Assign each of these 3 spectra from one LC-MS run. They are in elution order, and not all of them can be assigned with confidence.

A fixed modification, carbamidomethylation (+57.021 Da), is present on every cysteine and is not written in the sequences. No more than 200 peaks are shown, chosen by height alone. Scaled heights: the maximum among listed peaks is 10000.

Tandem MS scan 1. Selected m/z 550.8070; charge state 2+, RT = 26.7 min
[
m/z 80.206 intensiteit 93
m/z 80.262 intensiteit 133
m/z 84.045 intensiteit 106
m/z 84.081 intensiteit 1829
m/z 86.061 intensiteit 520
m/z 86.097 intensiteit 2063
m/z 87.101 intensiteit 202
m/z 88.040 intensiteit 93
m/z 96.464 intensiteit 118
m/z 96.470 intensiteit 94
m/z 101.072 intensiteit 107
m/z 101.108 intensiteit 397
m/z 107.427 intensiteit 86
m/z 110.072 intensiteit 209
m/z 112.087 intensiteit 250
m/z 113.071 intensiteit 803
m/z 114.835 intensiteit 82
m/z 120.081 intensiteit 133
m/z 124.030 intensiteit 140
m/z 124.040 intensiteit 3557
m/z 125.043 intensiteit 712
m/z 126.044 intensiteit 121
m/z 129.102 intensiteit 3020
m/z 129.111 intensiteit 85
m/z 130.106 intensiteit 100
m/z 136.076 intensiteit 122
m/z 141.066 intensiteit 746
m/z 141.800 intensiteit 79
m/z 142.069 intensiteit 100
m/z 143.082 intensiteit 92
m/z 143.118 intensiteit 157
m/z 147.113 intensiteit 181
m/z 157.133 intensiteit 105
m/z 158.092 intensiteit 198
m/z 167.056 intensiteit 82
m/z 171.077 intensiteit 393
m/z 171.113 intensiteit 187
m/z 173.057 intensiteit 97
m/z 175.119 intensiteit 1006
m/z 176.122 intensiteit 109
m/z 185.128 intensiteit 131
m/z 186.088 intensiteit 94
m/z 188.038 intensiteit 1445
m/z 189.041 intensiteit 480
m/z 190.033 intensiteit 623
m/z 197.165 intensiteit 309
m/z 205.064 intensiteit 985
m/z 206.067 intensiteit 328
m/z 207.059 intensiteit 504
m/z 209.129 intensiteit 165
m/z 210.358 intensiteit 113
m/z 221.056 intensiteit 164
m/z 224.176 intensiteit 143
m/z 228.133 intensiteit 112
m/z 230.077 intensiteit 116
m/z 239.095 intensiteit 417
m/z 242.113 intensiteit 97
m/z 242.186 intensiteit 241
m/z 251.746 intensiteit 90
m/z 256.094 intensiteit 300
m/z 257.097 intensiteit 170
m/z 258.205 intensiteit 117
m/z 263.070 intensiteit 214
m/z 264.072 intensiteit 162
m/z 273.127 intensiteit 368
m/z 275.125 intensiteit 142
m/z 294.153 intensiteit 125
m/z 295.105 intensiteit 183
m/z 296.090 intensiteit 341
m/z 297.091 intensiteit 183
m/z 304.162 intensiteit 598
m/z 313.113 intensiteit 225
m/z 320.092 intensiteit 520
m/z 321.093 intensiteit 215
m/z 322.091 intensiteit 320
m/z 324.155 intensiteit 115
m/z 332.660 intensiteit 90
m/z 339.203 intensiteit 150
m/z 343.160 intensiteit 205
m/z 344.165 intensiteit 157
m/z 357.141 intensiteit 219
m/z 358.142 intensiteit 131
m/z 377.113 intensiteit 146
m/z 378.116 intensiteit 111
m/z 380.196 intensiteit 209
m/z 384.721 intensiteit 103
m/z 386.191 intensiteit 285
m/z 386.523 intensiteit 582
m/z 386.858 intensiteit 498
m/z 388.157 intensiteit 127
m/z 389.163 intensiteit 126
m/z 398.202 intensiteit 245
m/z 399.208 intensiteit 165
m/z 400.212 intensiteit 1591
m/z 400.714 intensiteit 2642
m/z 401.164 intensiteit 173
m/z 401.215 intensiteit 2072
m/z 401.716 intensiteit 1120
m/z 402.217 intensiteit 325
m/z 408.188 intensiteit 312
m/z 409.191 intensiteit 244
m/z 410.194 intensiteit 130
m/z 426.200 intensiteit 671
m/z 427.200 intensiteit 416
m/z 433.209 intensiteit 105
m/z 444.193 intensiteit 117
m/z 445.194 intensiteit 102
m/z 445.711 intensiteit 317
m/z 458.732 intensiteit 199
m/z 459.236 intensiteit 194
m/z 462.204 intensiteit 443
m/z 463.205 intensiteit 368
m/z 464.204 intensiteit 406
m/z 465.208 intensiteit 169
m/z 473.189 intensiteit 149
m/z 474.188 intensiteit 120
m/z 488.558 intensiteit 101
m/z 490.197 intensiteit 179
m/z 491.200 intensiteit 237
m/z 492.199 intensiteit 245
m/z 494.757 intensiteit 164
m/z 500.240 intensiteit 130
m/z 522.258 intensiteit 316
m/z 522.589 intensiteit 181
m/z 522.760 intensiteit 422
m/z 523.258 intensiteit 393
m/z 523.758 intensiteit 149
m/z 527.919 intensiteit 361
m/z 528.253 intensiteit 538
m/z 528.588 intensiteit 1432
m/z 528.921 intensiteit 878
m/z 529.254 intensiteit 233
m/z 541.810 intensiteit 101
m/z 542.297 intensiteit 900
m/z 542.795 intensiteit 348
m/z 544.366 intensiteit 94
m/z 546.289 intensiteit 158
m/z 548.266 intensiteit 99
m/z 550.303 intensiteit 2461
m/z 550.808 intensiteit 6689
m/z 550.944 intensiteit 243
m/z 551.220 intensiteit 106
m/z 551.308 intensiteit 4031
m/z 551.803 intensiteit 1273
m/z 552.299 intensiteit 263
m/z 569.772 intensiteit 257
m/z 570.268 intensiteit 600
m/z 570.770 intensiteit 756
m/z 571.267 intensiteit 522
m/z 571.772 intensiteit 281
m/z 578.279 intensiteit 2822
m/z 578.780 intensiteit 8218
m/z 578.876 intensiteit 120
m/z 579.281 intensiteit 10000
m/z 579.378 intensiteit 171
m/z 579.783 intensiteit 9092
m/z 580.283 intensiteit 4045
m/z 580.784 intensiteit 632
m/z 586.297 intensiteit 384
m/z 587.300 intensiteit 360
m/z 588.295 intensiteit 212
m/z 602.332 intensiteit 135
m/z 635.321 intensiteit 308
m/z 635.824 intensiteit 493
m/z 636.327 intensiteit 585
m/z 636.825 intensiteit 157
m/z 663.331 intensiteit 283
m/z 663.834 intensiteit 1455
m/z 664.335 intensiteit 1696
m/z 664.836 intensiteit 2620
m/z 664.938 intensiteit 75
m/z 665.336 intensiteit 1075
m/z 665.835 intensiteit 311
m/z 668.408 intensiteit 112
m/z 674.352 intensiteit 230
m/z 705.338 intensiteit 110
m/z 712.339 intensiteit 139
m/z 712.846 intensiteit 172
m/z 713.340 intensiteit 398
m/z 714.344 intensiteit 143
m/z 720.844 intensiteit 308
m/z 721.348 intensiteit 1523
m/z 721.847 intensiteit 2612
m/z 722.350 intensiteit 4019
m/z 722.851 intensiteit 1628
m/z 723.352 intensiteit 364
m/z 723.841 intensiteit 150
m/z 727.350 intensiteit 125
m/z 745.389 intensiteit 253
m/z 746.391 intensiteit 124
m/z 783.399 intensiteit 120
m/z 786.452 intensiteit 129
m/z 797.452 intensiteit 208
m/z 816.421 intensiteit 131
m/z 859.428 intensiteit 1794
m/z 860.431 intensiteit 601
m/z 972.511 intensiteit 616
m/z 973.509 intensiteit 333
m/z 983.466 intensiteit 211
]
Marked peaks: 175.119 [y1] | 304.162 [y2] | 433.209 [y3] | 546.289 [y4] | 674.352 [y5] | 745.389 [y6] | 859.428 [y7] | 972.511 [y8] | 242.186 [b2] | 668.408 [b6] | 797.452 [b7] | 158.092 [y1-17] | 224.176 [b2-18] | 339.203 [b3-17] | 101.108 [a1] | 542.297 [p-17^2] | 550.808 [p^2] | 84.045 [immonium E-18] | 84.081 [immonium K-17] | 86.097 [immonium L/I] | 101.072 [immonium Q] | 112.087 [immonium R-17] | 87.101 [immonium L/I M+1] | 176.122 [y1 M+1] | 542.795 [p-17^2 M+1] | 551.308 [p^2 M+1] | 746.391 [y6 M+1] | 860.431 [y7 M+1] | 973.509 [y8 M+1]
Peptide: KINAQLEER
ID confidence: 0.90
Runners-up: none close

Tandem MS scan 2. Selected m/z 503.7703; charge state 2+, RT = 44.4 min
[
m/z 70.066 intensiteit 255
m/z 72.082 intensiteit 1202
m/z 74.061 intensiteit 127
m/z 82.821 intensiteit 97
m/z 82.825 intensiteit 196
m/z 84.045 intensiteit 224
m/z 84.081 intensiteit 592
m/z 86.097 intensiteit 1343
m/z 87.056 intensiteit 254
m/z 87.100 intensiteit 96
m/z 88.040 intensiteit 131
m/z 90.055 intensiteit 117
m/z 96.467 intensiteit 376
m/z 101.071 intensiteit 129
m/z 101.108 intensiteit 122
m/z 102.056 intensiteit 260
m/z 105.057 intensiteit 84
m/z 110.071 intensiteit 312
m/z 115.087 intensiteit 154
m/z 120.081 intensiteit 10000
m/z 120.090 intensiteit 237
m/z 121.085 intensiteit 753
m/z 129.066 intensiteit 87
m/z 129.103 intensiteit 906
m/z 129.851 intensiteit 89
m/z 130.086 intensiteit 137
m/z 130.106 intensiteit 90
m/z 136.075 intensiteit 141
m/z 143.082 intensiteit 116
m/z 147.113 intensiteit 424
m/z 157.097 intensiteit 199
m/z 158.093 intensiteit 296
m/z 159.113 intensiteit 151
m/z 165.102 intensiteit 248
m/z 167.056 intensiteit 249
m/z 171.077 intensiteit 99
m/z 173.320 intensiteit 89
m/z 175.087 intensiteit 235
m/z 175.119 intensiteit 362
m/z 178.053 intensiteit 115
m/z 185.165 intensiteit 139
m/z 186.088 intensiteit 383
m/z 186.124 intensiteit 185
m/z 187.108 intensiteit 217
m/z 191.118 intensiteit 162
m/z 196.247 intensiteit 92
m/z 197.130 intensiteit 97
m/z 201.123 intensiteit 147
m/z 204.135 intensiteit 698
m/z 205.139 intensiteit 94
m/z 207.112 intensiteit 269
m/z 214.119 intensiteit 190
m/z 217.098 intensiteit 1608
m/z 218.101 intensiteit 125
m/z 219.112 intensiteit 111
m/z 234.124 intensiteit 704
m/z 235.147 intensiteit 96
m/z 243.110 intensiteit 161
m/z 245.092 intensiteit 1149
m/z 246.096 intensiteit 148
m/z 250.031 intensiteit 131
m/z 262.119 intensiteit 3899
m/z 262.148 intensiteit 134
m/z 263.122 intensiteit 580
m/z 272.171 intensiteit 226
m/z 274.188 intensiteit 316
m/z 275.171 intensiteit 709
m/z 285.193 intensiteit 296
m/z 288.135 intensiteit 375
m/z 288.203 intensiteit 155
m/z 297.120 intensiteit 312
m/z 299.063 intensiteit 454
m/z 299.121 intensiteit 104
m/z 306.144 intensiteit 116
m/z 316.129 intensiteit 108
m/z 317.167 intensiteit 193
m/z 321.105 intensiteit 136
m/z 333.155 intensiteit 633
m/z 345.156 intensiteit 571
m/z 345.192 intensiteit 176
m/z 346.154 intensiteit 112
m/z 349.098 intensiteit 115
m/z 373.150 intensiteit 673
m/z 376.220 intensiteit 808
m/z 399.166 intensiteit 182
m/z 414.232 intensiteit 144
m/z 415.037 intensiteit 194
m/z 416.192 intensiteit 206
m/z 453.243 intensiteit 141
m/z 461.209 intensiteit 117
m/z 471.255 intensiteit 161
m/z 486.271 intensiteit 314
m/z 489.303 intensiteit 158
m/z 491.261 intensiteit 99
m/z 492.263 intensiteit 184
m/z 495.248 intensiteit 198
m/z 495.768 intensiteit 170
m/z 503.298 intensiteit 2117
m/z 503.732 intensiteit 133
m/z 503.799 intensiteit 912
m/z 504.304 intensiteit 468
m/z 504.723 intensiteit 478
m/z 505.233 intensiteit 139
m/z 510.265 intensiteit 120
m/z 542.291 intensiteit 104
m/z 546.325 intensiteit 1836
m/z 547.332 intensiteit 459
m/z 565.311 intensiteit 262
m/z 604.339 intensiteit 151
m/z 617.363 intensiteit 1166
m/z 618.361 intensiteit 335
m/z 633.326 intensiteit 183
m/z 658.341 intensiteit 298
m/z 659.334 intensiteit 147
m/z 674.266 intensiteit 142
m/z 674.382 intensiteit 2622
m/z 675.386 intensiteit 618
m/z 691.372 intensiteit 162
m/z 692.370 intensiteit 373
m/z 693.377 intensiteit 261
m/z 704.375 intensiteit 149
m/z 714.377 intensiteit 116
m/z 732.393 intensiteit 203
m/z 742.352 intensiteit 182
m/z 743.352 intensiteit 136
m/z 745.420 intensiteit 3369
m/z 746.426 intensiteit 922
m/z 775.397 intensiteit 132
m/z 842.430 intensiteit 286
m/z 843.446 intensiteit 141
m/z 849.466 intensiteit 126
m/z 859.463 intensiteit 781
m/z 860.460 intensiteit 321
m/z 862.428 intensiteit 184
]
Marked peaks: 147.113 [y1] | 204.135 [y2] | 275.171 [y3] | 376.220 [y4] | 489.303 [y5] | 546.325 [y6] | 617.363 [y7] | 674.382 [y8] | 745.420 [y9] | 859.463 [y10] | 262.119 [b2] | 333.155 [b3] | 129.103 [y1-18] | 130.086 [y1-17] | 186.124 [y2-18] | 187.108 [y2-17] | 245.092 [b2-17] | 316.129 [b3-17] | 373.150 [b4-17] | 234.124 [a2] | 101.071 [int. AG-28] | 129.066 [int. AG] | 158.093 [int. NA-28] | 186.088 [int. NA] | 243.110 [int. NAG] | 74.061 [immonium T] | 84.081 [immonium K-17] | 86.097 [immonium L/I] | 87.056 [immonium N] | 101.108 [immonium K] | 120.081 [immonium F] | 87.100 [immonium L/I M+1] | 121.085 [immonium F M+1] | 130.106 [y1-18 M+1] | 205.139 [y2 M+1] | 246.096 [b2-17 M+1] | 263.122 [b2 M+1] | 547.332 [y6 M+1] | 618.361 [y7 M+1] | 675.386 [y8 M+1] | 746.426 [y9 M+1] | 860.460 [y10 M+1]
Peptide: FNAGAGLTAGK
ID confidence: 0.99
Runners-up: none close

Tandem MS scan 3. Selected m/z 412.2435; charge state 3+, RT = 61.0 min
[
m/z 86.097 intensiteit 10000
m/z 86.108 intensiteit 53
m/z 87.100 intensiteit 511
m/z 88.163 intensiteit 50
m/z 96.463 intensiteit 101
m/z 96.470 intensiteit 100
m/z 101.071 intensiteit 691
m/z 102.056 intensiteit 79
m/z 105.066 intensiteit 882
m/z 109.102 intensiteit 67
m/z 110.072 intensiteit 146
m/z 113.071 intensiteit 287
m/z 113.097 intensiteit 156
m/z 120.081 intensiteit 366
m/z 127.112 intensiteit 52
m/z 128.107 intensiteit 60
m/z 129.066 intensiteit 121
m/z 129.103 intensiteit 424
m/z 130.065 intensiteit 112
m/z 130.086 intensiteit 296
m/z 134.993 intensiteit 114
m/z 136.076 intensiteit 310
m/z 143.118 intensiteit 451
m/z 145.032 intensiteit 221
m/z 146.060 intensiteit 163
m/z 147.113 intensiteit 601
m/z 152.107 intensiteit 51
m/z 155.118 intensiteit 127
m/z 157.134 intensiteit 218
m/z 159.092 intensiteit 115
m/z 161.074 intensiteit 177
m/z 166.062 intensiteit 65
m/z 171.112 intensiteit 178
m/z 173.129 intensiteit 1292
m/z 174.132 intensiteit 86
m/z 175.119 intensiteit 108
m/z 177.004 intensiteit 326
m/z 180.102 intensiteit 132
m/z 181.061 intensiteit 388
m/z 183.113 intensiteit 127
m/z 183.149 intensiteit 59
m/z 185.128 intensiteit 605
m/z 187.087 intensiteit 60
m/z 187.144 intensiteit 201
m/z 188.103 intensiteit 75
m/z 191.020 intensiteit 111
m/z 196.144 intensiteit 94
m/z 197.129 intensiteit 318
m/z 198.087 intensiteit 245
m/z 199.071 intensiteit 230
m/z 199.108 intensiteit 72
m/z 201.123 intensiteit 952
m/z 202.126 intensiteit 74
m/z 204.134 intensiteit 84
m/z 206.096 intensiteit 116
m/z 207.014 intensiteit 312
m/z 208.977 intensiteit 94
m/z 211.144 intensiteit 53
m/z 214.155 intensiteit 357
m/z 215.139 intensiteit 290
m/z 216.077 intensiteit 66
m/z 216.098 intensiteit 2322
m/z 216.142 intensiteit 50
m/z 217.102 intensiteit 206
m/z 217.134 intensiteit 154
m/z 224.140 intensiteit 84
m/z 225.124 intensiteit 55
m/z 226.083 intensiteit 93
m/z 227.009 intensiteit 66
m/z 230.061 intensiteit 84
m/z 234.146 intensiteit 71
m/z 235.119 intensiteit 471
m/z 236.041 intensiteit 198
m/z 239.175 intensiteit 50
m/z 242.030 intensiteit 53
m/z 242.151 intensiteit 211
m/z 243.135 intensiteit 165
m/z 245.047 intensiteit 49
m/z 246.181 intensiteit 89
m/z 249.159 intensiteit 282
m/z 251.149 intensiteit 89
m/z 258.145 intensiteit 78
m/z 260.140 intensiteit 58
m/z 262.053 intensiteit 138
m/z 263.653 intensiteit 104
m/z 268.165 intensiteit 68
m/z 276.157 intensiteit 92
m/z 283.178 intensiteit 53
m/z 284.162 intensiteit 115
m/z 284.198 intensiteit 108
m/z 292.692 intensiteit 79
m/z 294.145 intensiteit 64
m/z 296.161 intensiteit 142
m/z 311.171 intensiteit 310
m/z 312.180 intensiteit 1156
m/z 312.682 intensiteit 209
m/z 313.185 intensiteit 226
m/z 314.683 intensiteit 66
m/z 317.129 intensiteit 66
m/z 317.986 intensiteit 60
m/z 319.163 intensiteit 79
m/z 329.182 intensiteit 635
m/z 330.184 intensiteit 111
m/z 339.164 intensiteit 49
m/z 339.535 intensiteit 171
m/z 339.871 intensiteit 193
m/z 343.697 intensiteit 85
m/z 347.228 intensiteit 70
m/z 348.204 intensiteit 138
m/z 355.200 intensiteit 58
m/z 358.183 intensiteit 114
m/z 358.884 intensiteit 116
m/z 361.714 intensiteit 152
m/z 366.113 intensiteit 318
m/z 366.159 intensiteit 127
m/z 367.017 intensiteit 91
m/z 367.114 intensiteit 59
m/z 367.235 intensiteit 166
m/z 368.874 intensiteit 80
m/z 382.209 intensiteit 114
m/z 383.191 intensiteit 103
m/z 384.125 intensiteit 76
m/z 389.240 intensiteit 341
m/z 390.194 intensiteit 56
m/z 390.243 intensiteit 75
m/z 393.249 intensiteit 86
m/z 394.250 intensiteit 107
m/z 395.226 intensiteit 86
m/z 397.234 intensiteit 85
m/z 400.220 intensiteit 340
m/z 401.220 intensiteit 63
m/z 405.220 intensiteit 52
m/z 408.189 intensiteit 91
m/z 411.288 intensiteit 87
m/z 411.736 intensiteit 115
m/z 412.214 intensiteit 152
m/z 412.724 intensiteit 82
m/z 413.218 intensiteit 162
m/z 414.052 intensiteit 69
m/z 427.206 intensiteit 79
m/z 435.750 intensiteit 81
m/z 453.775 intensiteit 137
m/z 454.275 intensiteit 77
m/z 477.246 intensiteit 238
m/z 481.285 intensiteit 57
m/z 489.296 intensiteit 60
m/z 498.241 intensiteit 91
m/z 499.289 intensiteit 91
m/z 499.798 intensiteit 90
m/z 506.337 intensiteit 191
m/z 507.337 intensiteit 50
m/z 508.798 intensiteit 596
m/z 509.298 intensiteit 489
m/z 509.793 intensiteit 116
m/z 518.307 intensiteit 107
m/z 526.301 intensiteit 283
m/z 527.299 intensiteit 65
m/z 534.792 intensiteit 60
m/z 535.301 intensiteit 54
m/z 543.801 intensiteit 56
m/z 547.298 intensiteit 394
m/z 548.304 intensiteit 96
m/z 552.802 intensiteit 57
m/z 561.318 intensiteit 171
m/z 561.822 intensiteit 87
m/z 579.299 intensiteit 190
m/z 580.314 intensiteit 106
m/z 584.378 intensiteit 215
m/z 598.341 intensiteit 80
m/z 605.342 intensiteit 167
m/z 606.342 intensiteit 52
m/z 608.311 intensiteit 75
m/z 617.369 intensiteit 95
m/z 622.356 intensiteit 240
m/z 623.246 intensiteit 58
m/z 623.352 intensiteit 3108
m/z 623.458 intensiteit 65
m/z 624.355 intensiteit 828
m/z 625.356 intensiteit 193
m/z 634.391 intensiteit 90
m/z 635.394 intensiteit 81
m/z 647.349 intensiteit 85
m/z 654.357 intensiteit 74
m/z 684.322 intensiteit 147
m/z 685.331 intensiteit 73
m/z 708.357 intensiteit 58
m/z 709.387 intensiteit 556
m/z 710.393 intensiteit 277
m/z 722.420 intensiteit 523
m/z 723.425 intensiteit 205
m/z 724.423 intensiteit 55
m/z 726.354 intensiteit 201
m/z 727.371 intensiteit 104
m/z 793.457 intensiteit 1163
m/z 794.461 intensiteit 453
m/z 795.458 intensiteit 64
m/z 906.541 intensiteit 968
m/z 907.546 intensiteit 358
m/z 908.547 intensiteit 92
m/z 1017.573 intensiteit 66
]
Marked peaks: 147.113 [y1] | 276.157 [y2] | 389.240 [y3] | 526.301 [y4] | 263.653 [y4^2] | 623.352 [y5] | 312.180 [y5^2] | 722.420 [y6] | 361.714 [y6^2] | 793.457 [y7] | 397.234 [y7^2] | 906.541 [y8] | 453.775 [y8^2] | 561.318 [y10^2] | 201.123 [b2] | 329.182 [b3] | 129.103 [y1-18] | 130.086 [y1-17] | 258.145 [y2-18] | 605.342 [y5-18] | 1017.573 [y9-17] | 508.798 [y9-18^2] | 552.802 [y10-17^2] | 183.113 [b2-18] | 311.171 [b3-18] | 173.129 [a2] | 143.118 [int. AV-28] | 157.134 [int. LA-28] | 171.112 [int. AV] | 185.128 [int. LA] | 188.103 [int. SQ-28] | 197.129 [int. VP] | 198.087 [int. SQ-18] | 214.155 [int. QL-28] | 215.139 [int. LE-28] | 216.098 [int. SQ] | 225.124 [int. LE-18] | 235.119 [int. PH] | 242.151 [int. QL] | 243.135 [int. LE] | 251.149 [int. HL] | 268.165 [int. AVP] | 284.198 [int. LAV] | 313.185 [int. QLA] | 348.204 [int. PHL] | 400.220 [int. SQLA] | 477.246 [int. PHLE] | 86.097 [immonium L/I] | 101.071 [immonium Q] | 102.056 [immonium E] | 110.072 [immonium H] | 87.100 [immonium L/I M+1] | 174.132 [a2 M+1] | 202.126 [b2 M+1] | 216.142 [int. LE-28 M+1] | 217.102 [int. SQ M+1] | 312.682 [y5^2 M+1] | 330.184 [b3 M+1] | 390.243 [y3 M+1] | 401.220 [int. SQLA M+1] | 454.275 [y8^2 M+1] | 509.298 [y9-18^2 M+1] | 527.299 [y4 M+1] | 561.822 [y10^2 M+1] | 606.342 [y5-18 M+1] | 624.355 [y5 M+1] | 625.356 [y5 M+2] | 723.425 [y6 M+1] | 724.423 [y6 M+2] | 794.461 [y7 M+1] | 795.458 [y7 M+2] | 907.546 [y8 M+1] | 908.547 [y8 M+2]
Peptide: LSQLAVPHLEK
ID confidence: 0.50
Runners-up: ISQLAVPHLEK 0.50
Leucine and isoleucine cannot be told apart here.

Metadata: Species listed for the study: Caenorhabditis briggsae and Pristionchus pacificus. Gravid adult lysate immunoprecipitation; short SDS-PAGE run, in-gel trypsin digestion, StageTip desalting; nano-LC C18 94 min gradient on Q Exactive Plus, top 10 data-dependent acquisition, label-free quantification with MaxQuant. Experimental condition: material: whole animals (gravid adults); genotype: wild type; treatment: IgG control (rabbit IgG); time: adult; extract: immunoprecipitation. The digestion used trypsin. Instrument: Q Exactive Plus (fragmentation by HCD).